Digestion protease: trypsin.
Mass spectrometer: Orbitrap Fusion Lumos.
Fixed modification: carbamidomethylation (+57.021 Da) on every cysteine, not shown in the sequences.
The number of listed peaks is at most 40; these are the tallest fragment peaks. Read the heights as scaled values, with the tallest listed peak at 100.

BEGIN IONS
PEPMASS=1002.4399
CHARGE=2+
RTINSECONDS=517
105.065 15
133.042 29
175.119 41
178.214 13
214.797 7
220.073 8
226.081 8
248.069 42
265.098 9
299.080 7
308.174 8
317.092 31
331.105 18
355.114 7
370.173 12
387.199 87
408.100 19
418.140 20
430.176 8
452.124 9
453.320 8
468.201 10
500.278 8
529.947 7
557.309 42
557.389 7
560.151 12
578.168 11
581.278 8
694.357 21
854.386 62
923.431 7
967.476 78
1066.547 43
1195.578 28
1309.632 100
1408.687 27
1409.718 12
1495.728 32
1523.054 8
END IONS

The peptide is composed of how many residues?
Residue count: 17.

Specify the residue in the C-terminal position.
Arginine [R].

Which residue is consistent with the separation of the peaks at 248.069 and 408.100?
A difference of 160.031 is observed; it matches cysteine (C) with carbamidomethylation, residue mass 160.031.

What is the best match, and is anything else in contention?
* SCCTSVNEVICHGIPDR - 99%

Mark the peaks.
Imm-C(cam) (133.042); y1 (175.119); a2 (220.073); b2 (248.069); y3-NH3 (370.173); y3 (387.199); b3 (408.100); internal-ICHG (468.201); y4 (500.278); y5 (557.309); b5-H2O (578.168); y6 (694.357); y7 (854.386); y8 (967.476); y9 (1066.547); y10 (1195.578); y11 (1309.632); y12 (1408.687); y13 (1495.728)

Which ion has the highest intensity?
Ion: y11. m/z: 1309.632. Corresponds to the last 11 residues (NEVICHGIPDR), charge 1+.

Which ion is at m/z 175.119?
The ion y1 accounts for m/z 175.119: the last residue (R), charge 1+.

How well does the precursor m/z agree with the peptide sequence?
Calc. m/z 1002.4402, error -0.3 ppm.